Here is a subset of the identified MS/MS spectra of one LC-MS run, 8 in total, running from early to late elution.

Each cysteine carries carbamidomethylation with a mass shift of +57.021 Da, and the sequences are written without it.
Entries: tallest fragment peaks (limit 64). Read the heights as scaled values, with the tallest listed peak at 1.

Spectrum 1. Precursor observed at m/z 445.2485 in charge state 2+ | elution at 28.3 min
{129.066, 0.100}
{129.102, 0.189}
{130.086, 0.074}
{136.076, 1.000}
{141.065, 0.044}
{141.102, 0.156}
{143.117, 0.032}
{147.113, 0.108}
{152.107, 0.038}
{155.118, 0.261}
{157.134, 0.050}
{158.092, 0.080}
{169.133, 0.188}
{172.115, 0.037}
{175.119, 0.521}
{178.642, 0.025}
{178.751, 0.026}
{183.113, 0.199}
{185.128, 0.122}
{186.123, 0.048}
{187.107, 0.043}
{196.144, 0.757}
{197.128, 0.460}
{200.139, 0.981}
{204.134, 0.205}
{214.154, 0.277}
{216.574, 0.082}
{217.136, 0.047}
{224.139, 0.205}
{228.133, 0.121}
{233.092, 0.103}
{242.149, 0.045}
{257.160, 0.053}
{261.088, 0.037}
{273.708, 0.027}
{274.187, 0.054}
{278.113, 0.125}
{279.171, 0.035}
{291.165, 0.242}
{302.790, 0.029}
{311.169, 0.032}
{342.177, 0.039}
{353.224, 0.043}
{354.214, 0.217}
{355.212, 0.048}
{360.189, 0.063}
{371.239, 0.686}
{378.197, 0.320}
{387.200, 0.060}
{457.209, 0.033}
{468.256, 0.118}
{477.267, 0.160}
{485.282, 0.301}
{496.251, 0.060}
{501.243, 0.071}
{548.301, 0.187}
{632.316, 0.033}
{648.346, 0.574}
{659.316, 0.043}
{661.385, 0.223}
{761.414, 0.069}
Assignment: QLYNPVR
Probability: 99%
Formula: C40H64N12O11 | Share of listed intensity explained: 48% | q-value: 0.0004
Assignments:
{129.066, 0.100} (?)
{129.102, 0.189} (?)
{130.086, 0.074} (?)
{136.076, 1.000} (Imm-Y)
{141.065, 0.044} (?)
{141.102, 0.156} (?)
{143.117, 0.032} (?)
{147.113, 0.108} (?)
{152.107, 0.038} (?)
{155.118, 0.261} (?)
{157.134, 0.050} (?)
{158.092, 0.080} (y1-NH3)
{169.133, 0.188} (int PV-CO)
{172.115, 0.037} (?)
{175.119, 0.521} (y1)
{178.642, 0.025} (?)
{178.751, 0.026} (?)
{183.113, 0.199} (?)
{185.128, 0.122} (?)
{186.123, 0.048} (?)
{187.107, 0.043} (?)
{196.144, 0.757} (?)
{197.128, 0.460} (int PV)
{200.139, 0.981} (?)
{204.134, 0.205} (?)
{214.154, 0.277} (a2)
{216.574, 0.082} (?)
{217.136, 0.047} (?)
{224.139, 0.205} (b2-H2O)
{228.133, 0.121} (?)
{233.092, 0.103} (?)
{242.149, 0.045} (b2)
{257.160, 0.053} (y2-NH3)
{261.088, 0.037} (?)
{273.708, 0.027} (?)
{274.187, 0.054} (y2)
{278.113, 0.125} (int YN)
{279.171, 0.035} (?)
{291.165, 0.242} (?)
{302.790, 0.029} (?)
{311.169, 0.032} (int NPV)
{342.177, 0.039} (?)
{353.224, 0.043} (?)
{354.214, 0.217} (y3-NH3)
{355.212, 0.048} (?)
{360.189, 0.063} (?)
{371.239, 0.686} (y3)
{378.197, 0.320} (?)
{387.200, 0.060} (b3-H2O)
{457.209, 0.033} (?)
{468.256, 0.118} (y4-NH3)
{477.267, 0.160} (?)
{485.282, 0.301} (y4)
{496.251, 0.060} (?)
{501.243, 0.071} (b4-H2O)
{548.301, 0.187} (?)
{632.316, 0.033} (?)
{648.346, 0.574} (y5)
{659.316, 0.043} (?)
{661.385, 0.223} (?)
{761.414, 0.069} (?)
Another precursor seems to contribute: NILAVSSGK, charge 2, m/z 444.76; its peaks: y1 147.11, y2 204.13, b2 228.13, y3 291.17, y4 378.20, y5 477.27, y6 548.30, y7 661.39

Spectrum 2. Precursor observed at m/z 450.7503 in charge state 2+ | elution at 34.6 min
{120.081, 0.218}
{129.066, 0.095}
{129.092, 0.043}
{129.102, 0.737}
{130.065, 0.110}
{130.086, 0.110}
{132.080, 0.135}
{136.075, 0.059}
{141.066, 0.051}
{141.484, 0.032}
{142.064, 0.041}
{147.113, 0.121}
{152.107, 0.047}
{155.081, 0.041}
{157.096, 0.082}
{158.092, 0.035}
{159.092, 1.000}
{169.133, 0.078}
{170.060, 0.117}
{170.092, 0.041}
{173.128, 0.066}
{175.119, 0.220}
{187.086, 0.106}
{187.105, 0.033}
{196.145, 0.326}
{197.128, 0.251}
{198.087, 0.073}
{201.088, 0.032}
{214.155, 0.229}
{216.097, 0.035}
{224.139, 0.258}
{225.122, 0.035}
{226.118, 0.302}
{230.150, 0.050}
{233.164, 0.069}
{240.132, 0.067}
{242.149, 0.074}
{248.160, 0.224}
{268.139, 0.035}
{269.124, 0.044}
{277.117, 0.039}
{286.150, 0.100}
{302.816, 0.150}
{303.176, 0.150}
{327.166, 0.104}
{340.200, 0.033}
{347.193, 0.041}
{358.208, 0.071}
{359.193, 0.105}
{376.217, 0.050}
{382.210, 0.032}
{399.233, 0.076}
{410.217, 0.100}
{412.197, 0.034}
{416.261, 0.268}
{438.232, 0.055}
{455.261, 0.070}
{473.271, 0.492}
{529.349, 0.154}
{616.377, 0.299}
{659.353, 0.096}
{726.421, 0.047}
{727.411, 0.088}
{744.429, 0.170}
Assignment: QLWPQTK
Probability: 99%
Formula: C42H65N11O11 | Share of listed intensity explained: 46% | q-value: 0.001
Assignments:
{120.081, 0.218} (?)
{129.066, 0.095} (?)
{129.092, 0.043} (?)
{129.102, 0.737} (y1-H2O)
{130.065, 0.110} (?)
{130.086, 0.110} (y1-NH3)
{132.080, 0.135} (?)
{136.075, 0.059} (?)
{141.066, 0.051} (?)
{141.484, 0.032} (?)
{142.064, 0.041} (?)
{147.113, 0.121} (y1)
{152.107, 0.047} (?)
{155.081, 0.041} (?)
{157.096, 0.082} (?)
{158.092, 0.035} (?)
{159.092, 1.000} (Imm-W)
{169.133, 0.078} (?)
{170.060, 0.117} (?)
{170.092, 0.041} (?)
{173.128, 0.066} (?)
{175.119, 0.220} (?)
{187.086, 0.106} (?)
{187.105, 0.033} (?)
{196.145, 0.326} (?)
{197.128, 0.251} (?)
{198.087, 0.073} (?)
{201.088, 0.032} (?)
{214.155, 0.229} (a2)
{216.097, 0.035} (?)
{224.139, 0.258} (b2-H2O)
{225.122, 0.035} (b2-NH3)
{226.118, 0.302} (?)
{230.150, 0.050} (y2-H2O)
{233.164, 0.069} (?)
{240.132, 0.067} (?)
{242.149, 0.074} (b2)
{248.160, 0.224} (y2)
{268.139, 0.035} (?)
{269.124, 0.044} (?)
{277.117, 0.039} (?)
{286.150, 0.100} (?)
{302.816, 0.150} (?)
{303.176, 0.150} (?)
{327.166, 0.104} (int PQT)
{340.200, 0.033} (?)
{347.193, 0.041} (?)
{358.208, 0.071} (y3-H2O)
{359.193, 0.105} (y3-NH3)
{376.217, 0.050} (y3)
{382.210, 0.032} (?)
{399.233, 0.076} (?)
{410.217, 0.100} (b3-H2O)
{412.197, 0.034} (int WPQ)
{416.261, 0.268} (?)
{438.232, 0.055} (?)
{455.261, 0.070} (y4-H2O)
{473.271, 0.492} (y4)
{529.349, 0.154} (?)
{616.377, 0.299} (?)
{659.353, 0.096} (y5)
{726.421, 0.047} (?)
{727.411, 0.088} (?)
{744.429, 0.170} (?)

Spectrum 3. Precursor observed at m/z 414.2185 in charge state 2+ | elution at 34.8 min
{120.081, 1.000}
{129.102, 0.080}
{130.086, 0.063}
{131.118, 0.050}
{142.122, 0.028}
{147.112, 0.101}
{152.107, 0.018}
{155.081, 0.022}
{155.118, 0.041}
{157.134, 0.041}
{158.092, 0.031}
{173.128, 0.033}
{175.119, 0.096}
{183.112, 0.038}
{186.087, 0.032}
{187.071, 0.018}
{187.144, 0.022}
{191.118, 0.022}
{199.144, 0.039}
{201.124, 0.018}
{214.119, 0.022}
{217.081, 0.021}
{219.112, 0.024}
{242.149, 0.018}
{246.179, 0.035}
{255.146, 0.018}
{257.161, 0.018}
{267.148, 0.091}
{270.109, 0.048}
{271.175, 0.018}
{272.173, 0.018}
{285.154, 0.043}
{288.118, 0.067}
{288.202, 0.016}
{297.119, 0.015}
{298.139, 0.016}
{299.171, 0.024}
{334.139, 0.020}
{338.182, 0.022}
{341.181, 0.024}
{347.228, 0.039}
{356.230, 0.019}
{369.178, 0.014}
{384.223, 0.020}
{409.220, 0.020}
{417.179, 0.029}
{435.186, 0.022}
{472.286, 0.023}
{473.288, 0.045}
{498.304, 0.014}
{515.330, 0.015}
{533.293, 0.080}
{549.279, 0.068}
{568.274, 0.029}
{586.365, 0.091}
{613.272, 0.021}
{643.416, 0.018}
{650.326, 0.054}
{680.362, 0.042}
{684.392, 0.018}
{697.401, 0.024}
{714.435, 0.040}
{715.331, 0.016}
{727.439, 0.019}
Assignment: FFADTVK
Probability: 95%
Formula: C40H58N8O11 | Share of listed intensity explained: 60% | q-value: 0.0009
Assignments:
{120.081, 1.000} (Imm-F)
{129.102, 0.080} (y1-H2O)
{130.086, 0.063} (y1-NH3)
{131.118, 0.050} (?)
{142.122, 0.028} (?)
{147.112, 0.101} (y1)
{152.107, 0.018} (?)
{155.081, 0.022} (?)
{155.118, 0.041} (?)
{157.134, 0.041} (?)
{158.092, 0.031} (?)
{173.128, 0.033} (int TV-CO)
{175.119, 0.096} (?)
{183.112, 0.038} (int TV-H2O)
{186.087, 0.032} (?)
{187.071, 0.018} (int AD)
{187.144, 0.022} (?)
{191.118, 0.022} (int FA-CO)
{199.144, 0.039} (?)
{201.124, 0.018} (int TV)
{214.119, 0.022} (?)
{217.081, 0.021} (int DT)
{219.112, 0.024} (int FA)
{242.149, 0.018} (?)
{246.179, 0.035} (y2)
{255.146, 0.018} (?)
{257.161, 0.018} (?)
{267.148, 0.091} (y5++)
{270.109, 0.048} (int ADT-H2O)
{271.175, 0.018} (?)
{272.173, 0.018} (?)
{285.154, 0.043} (?)
{288.118, 0.067} (int ADT)
{288.202, 0.016} (?)
{297.119, 0.015} (?)
{298.139, 0.016} (?)
{299.171, 0.024} (?)
{334.139, 0.020} (int FAD)
{338.182, 0.022} (a3)
{341.181, 0.024} (?)
{347.228, 0.039} (y3)
{356.230, 0.019} (?)
{369.178, 0.014} (?)
{384.223, 0.020} (?)
{409.220, 0.020} (?)
{417.179, 0.029} (?)
{435.186, 0.022} (int FADT)
{472.286, 0.023} (?)
{473.288, 0.045} (?)
{498.304, 0.014} (?)
{515.330, 0.015} (?)
{533.293, 0.080} (y5)
{549.279, 0.068} (?)
{568.274, 0.029} (?)
{586.365, 0.091} (?)
{613.272, 0.021} (?)
{643.416, 0.018} (?)
{650.326, 0.054} (?)
{680.362, 0.042} (y6)
{684.392, 0.018} (?)
{697.401, 0.024} (?)
{714.435, 0.040} (?)
{715.331, 0.016} (?)
{727.439, 0.019} (?)

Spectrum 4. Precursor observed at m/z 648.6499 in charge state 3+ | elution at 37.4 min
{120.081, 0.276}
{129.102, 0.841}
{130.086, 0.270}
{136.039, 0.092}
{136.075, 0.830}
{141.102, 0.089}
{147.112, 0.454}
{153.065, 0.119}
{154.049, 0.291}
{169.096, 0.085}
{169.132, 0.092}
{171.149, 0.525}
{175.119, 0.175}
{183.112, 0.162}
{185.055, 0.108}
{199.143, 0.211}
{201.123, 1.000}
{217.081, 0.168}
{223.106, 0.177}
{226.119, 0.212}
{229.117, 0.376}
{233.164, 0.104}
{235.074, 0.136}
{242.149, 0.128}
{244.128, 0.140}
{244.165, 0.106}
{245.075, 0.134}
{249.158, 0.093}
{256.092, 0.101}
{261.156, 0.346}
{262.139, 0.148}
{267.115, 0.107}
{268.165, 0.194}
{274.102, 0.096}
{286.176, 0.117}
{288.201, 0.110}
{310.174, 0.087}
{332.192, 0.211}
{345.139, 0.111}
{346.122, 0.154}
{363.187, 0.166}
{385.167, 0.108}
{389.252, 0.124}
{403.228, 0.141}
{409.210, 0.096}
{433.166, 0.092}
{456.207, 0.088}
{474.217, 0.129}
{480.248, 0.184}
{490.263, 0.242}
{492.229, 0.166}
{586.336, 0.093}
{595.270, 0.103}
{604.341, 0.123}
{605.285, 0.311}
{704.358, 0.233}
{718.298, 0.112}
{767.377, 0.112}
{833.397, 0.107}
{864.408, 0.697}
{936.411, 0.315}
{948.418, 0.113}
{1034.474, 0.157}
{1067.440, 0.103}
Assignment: KFIQSYQTDEVDSAANK
Probability: 99%
Formula: C84H130N22O31 | Share of listed intensity explained: 40% | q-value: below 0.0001
Assignments:
{120.081, 0.276} (Imm-F)
{129.102, 0.841} (y1-H2O)
{130.086, 0.270} (y1-NH3)
{136.039, 0.092} (?)
{136.075, 0.830} (Imm-Y)
{141.102, 0.089} (?)
{147.112, 0.454} (y1)
{153.065, 0.119} (?)
{154.049, 0.291} (?)
{169.096, 0.085} (?)
{169.132, 0.092} (?)
{171.149, 0.525} (?)
{175.119, 0.175} (?)
{183.112, 0.162} (?)
{185.055, 0.108} (?)
{199.143, 0.211} (?)
{201.123, 1.000} (?)
{217.081, 0.168} (?)
{223.106, 0.177} (?)
{226.119, 0.212} (?)
{229.117, 0.376} (?)
{233.164, 0.104} (?)
{235.074, 0.136} (?)
{242.149, 0.128} (?)
{244.128, 0.140} (y2-NH3)
{244.165, 0.106} (?)
{245.075, 0.134} (?)
{249.158, 0.093} (?)
{256.092, 0.101} (int DSA-H2O)
{261.156, 0.346} (y2)
{262.139, 0.148} (?)
{267.115, 0.107} (?)
{268.165, 0.194} (?)
{274.102, 0.096} (int DSA)
{286.176, 0.117} (?)
{288.201, 0.110} (?)
{310.174, 0.087} (?)
{332.192, 0.211} (y3)
{345.139, 0.111} (int QTD)
{346.122, 0.154} (int TDE)
{363.187, 0.166} (?)
{385.167, 0.108} (?)
{389.252, 0.124} (b3)
{403.228, 0.141} (y4)
{409.210, 0.096} (?)
{433.166, 0.092} (?)
{456.207, 0.088} (?)
{474.217, 0.129} (?)
{480.248, 0.184} (?)
{490.263, 0.242} (y5)
{492.229, 0.166} (?)
{586.336, 0.093} (b5-H2O)
{595.270, 0.103} (?)
{604.341, 0.123} (b5)
{605.285, 0.311} (y6)
{704.358, 0.233} (y7)
{718.298, 0.112} (?)
{767.377, 0.112} (?)
{833.397, 0.107} (y8)
{864.408, 0.697} (?)
{936.411, 0.315} (?)
{948.418, 0.113} (y9)
{1034.474, 0.157} (?)
{1067.440, 0.103} (?)
Another precursor seems to contribute: DLMGCQVETDK, charge 2, m/z 648.28; its peaks: b2 229.12, y2 262.14, y3 363.19, y4 492.23, y8 936.41, y9 1067.44

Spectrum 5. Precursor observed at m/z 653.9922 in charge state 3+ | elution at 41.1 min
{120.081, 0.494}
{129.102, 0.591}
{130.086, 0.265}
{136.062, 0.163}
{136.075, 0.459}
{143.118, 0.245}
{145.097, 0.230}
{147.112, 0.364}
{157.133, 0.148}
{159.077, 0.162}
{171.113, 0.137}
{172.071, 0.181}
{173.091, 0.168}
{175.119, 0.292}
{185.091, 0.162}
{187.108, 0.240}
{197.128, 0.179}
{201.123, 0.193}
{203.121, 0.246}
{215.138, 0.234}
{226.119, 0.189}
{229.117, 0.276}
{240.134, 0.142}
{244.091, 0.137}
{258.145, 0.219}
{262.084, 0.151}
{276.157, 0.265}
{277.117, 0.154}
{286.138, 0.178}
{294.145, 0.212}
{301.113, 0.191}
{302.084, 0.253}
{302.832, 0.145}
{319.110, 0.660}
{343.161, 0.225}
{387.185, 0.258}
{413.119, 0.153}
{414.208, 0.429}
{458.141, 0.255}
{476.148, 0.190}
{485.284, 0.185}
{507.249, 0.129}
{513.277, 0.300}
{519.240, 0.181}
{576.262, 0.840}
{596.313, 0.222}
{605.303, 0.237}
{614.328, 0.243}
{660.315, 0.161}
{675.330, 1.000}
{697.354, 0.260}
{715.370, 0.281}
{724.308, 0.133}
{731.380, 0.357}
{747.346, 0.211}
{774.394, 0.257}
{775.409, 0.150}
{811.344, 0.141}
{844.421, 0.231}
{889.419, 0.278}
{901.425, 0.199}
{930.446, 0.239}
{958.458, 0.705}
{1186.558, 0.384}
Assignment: RQEVTTEGGLDVVGNEEK
Probability: 99%
Formula: C80H134N24O33 | Share of listed intensity explained: 57% | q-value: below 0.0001
Assignments:
{120.081, 0.494} (?)
{129.102, 0.591} (y1-H2O)
{130.086, 0.265} (y1-NH3)
{136.062, 0.163} (?)
{136.075, 0.459} (?)
{143.118, 0.245} (int GL-CO)
{145.097, 0.230} (?)
{147.112, 0.364} (y1)
{157.133, 0.148} (?)
{159.077, 0.162} (?)
{171.113, 0.137} (int GL)
{172.071, 0.181} (int GN)
{173.091, 0.168} (?)
{175.119, 0.292} (?)
{185.091, 0.162} (?)
{187.108, 0.240} (?)
{197.128, 0.179} (?)
{201.123, 0.193} (int VT)
{203.121, 0.246} (?)
{215.138, 0.234} (?)
{226.119, 0.189} (?)
{229.117, 0.276} (int EV)
{240.134, 0.142} (?)
{244.091, 0.137} (int NE)
{258.145, 0.219} (y2-H2O)
{262.084, 0.151} (?)
{276.157, 0.265} (y2)
{277.117, 0.154} (?)
{286.138, 0.178} (int GLD)
{294.145, 0.212} (?)
{301.113, 0.191} (int GNE)
{302.084, 0.253} (?)
{302.832, 0.145} (?)
{319.110, 0.660} (?)
{343.161, 0.225} (int GGLD)
{387.185, 0.258} (y3-H2O)
{413.119, 0.153} (?)
{414.208, 0.429} (b3)
{458.141, 0.255} (?)
{476.148, 0.190} (?)
{485.284, 0.185} (a4)
{507.249, 0.129} (?)
{513.277, 0.300} (b4)
{519.240, 0.181} (y4)
{576.262, 0.840} (y5)
{596.313, 0.222} (b5-H2O)
{605.303, 0.237} (?)
{614.328, 0.243} (b5)
{660.315, 0.161} (?)
{675.330, 1.000} (y6)
{697.354, 0.260} (b6-H2O)
{715.370, 0.281} (b6)
{724.308, 0.133} (?)
{731.380, 0.357} (?)
{747.346, 0.211} (?)
{774.394, 0.257} (y7)
{775.409, 0.150} (?)
{811.344, 0.141} (?)
{844.421, 0.231} (b7)
{889.419, 0.278} (y8)
{901.425, 0.199} (b8)
{930.446, 0.239} (?)
{958.458, 0.705} (b9)
{1186.558, 0.384} (b11)

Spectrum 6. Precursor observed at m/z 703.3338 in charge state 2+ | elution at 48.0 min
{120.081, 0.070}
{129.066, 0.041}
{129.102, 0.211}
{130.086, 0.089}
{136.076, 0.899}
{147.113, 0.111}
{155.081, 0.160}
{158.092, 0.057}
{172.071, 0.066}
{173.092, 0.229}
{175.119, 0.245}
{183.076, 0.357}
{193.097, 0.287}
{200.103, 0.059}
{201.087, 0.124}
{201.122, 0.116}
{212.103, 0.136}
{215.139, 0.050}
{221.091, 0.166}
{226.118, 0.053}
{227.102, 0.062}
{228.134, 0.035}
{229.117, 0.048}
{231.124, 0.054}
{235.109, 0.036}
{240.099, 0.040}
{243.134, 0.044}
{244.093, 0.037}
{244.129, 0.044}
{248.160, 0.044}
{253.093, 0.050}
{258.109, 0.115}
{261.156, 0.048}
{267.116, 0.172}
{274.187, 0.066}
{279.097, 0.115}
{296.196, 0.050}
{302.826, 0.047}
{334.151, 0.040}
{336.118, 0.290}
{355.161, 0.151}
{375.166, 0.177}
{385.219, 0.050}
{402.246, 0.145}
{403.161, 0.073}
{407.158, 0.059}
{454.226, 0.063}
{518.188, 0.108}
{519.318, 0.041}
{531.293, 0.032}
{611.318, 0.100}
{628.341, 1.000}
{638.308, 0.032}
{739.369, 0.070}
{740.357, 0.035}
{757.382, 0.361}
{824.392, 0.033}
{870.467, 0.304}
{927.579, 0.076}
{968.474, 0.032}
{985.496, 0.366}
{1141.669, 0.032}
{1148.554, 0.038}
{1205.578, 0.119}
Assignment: EAGYDIEPEQVR
Probability: 99%
Formula: C60H92N16O23 | Share of listed intensity explained: 77% | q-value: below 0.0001
Assignments:
{120.081, 0.070} (?)
{129.066, 0.041} (int AG)
{129.102, 0.211} (?)
{130.086, 0.089} (?)
{136.076, 0.899} (Imm-Y)
{147.113, 0.111} (?)
{155.081, 0.160} (?)
{158.092, 0.057} (y1-NH3)
{172.071, 0.066} (?)
{173.092, 0.229} (a2)
{175.119, 0.245} (y1)
{183.076, 0.357} (b2-H2O)
{193.097, 0.287} (int GY-CO)
{200.103, 0.059} (?)
{201.087, 0.124} (b2)
{201.122, 0.116} (int DI-CO)
{212.103, 0.136} (?)
{215.139, 0.050} (int IE-CO)
{221.091, 0.166} (int GY)
{226.118, 0.053} (?)
{227.102, 0.062} (int EP)
{228.134, 0.035} (int QV)
{229.117, 0.048} (int DI)
{231.124, 0.054} (?)
{235.109, 0.036} (?)
{240.099, 0.040} (b3-H2O)
{243.134, 0.044} (int IE)
{244.093, 0.037} (?)
{244.129, 0.044} (?)
{248.160, 0.044} (?)
{253.093, 0.050} (?)
{258.109, 0.115} (b3)
{261.156, 0.048} (?)
{267.116, 0.172} (?)
{274.187, 0.066} (y2)
{279.097, 0.115} (int YD)
{296.196, 0.050} (?)
{302.826, 0.047} (?)
{334.151, 0.040} (?)
{336.118, 0.290} (int GYD)
{355.161, 0.151} (int PEQ)
{375.166, 0.177} (?)
{385.219, 0.050} (y3-NH3)
{402.246, 0.145} (y3)
{403.161, 0.073} (b4-H2O)
{407.158, 0.059} (int AGYD)
{454.226, 0.063} (int PEQV)
{518.188, 0.108} (b5-H2O)
{519.318, 0.041} (?)
{531.293, 0.032} (y4)
{611.318, 0.100} (y5-NH3)
{628.341, 1.000} (y5)
{638.308, 0.032} (?)
{739.369, 0.070} (y6-H2O)
{740.357, 0.035} (y6-NH3)
{757.382, 0.361} (y6)
{824.392, 0.033} (?)
{870.467, 0.304} (y7)
{927.579, 0.076} (?)
{968.474, 0.032} (y8-NH3)
{985.496, 0.366} (y8)
{1141.669, 0.032} (?)
{1148.554, 0.038} (y9)
{1205.578, 0.119} (y10)

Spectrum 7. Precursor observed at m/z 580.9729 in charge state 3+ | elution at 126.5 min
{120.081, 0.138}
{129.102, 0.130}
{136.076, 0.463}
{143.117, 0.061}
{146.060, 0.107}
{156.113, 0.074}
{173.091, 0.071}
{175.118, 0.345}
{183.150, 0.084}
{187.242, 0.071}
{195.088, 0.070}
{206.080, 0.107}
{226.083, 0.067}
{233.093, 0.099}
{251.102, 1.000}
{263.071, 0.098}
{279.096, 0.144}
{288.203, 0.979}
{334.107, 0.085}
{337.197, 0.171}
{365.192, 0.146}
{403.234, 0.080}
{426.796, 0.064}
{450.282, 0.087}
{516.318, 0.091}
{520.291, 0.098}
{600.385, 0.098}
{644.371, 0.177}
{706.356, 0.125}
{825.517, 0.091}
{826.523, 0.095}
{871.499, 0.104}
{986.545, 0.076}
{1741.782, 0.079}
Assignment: DYIGGHLNNLQLDLR
Probability: 99%
Formula: C76H121N23O24 | Share of listed intensity explained: 62% | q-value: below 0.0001
Assignments:
{120.081, 0.138} (?)
{129.102, 0.130} (?)
{136.076, 0.463} (Imm-Y)
{143.117, 0.061} (?)
{146.060, 0.107} (?)
{156.113, 0.074} (?)
{173.091, 0.071} (?)
{175.118, 0.345} (y1)
{183.150, 0.084} (?)
{187.242, 0.071} (?)
{195.088, 0.070} (int GH)
{206.080, 0.107} (?)
{226.083, 0.067} (?)
{233.093, 0.099} (?)
{251.102, 1.000} (a2)
{263.071, 0.098} (?)
{279.096, 0.144} (b2)
{288.203, 0.979} (y2)
{334.107, 0.085} (?)
{337.197, 0.171} (?)
{365.192, 0.146} (int HLN)
{403.234, 0.080} (y3)
{426.796, 0.064} (?)
{450.282, 0.087} (?)
{516.318, 0.091} (y4)
{520.291, 0.098} (?)
{600.385, 0.098} (?)
{644.371, 0.177} (y5)
{706.356, 0.125} (?)
{825.517, 0.091} (?)
{826.523, 0.095} (?)
{871.499, 0.104} (y7)
{986.545, 0.076} (?)
{1741.782, 0.079} (?)

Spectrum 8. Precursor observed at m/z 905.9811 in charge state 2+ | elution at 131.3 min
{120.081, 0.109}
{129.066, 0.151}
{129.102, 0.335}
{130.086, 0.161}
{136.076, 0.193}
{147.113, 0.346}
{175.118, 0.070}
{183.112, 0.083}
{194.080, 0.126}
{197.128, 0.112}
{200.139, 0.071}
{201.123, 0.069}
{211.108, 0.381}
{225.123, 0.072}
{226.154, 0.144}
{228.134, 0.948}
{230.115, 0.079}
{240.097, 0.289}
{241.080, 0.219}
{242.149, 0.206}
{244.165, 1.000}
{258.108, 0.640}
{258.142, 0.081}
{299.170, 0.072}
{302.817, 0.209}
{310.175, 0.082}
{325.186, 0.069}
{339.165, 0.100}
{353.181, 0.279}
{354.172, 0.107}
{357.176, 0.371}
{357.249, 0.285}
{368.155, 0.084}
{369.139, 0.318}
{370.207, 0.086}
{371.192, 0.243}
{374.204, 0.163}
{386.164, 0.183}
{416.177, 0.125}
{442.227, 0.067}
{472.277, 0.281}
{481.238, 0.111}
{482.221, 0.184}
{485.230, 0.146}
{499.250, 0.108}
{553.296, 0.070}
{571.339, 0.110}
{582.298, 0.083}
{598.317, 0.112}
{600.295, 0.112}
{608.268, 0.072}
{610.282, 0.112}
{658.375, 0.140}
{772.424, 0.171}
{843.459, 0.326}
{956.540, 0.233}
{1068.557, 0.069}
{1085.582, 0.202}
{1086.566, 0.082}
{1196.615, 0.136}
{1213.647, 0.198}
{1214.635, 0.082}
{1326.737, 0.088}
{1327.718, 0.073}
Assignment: VQEQLQELANSVDLPK
Probability: 99%
Formula: C78H131N21O28 | Share of listed intensity explained: 73% | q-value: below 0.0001
Assignments:
{120.081, 0.109} (?)
{129.066, 0.151} (?)
{129.102, 0.335} (y1-H2O)
{130.086, 0.161} (y1-NH3)
{136.076, 0.193} (?)
{147.113, 0.346} (y1)
{175.118, 0.070} (?)
{183.112, 0.083} (?)
{194.080, 0.126} (?)
{197.128, 0.112} (?)
{200.139, 0.071} (a2)
{201.123, 0.069} (?)
{211.108, 0.381} (b2-NH3)
{225.123, 0.072} (?)
{226.154, 0.144} (y2-H2O)
{228.134, 0.948} (b2)
{230.115, 0.079} (int QE-CO)
{240.097, 0.289} (int QE-H2O)
{241.080, 0.219} (?)
{242.149, 0.206} (int QL)
{244.165, 1.000} (y2)
{258.108, 0.640} (int QE)
{258.142, 0.081} (?)
{299.170, 0.072} (int LAN)
{302.817, 0.209} (?)
{310.175, 0.082} (?)
{325.186, 0.069} (?)
{339.165, 0.100} (b3-H2O)
{353.181, 0.279} (int EQL-H2O)
{354.172, 0.107} (?)
{357.176, 0.371} (b3)
{357.249, 0.285} (y3)
{368.155, 0.084} (int QEQ-H2O)
{369.139, 0.318} (?)
{370.207, 0.086} (int QLQ)
{371.192, 0.243} (int EQL)
{374.204, 0.163} (?)
{386.164, 0.183} (int QEQ)
{416.177, 0.125} (int NSVD)
{442.227, 0.067} (int QELA)
{472.277, 0.281} (y4)
{481.238, 0.111} (?)
{482.221, 0.184} (?)
{485.230, 0.146} (b4)
{499.250, 0.108} (int QEQL)
{553.296, 0.070} (?)
{571.339, 0.110} (y5)
{582.298, 0.083} (?)
{598.317, 0.112} (b5)
{600.295, 0.112} (?)
{608.268, 0.072} (?)
{610.282, 0.112} (?)
{658.375, 0.140} (y6)
{772.424, 0.171} (y7)
{843.459, 0.326} (y8)
{956.540, 0.233} (y9)
{1068.557, 0.069} (y10-NH3)
{1085.582, 0.202} (y10)
{1086.566, 0.082} (?)
{1196.615, 0.136} (y11-NH3)
{1213.647, 0.198} (y11)
{1214.635, 0.082} (?)
{1326.737, 0.088} (y12)
{1327.718, 0.073} (?)

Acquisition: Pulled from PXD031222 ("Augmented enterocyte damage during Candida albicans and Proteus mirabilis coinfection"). The study covers Candida albicans and Proteus mirabilis HI4320. Experimental condition: strain: HI4320; medium: KBM cell culture medium; treatment: none (unconditioned medium); time: 5 h. enzyme=trypsin. The data come from Q Exactive HF.